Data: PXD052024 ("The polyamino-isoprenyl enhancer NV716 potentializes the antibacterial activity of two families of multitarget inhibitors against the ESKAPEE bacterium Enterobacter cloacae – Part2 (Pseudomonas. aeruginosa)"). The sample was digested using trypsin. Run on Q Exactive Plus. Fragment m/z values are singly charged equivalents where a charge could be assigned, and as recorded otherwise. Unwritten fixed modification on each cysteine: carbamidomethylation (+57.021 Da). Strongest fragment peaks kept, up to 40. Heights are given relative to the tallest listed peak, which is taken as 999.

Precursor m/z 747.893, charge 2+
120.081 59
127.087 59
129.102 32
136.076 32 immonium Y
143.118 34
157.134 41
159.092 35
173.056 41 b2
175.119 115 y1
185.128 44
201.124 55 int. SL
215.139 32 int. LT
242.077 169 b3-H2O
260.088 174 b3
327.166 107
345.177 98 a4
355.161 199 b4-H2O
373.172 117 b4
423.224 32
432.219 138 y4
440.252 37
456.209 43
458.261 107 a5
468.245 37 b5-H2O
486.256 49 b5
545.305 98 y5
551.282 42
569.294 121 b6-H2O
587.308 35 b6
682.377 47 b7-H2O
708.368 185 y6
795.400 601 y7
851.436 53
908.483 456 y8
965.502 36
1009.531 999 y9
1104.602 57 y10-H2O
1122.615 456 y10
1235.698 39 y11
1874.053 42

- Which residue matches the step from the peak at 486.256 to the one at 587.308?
  Here the gap is 101.052, a match for threonine (T) with its residue mass of 101.048.

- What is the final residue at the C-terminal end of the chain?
  Arginine (R)

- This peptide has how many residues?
  14 residues.

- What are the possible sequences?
  N[+0.9840]GSLLTLSYLGAER
Reliability: confident, 99%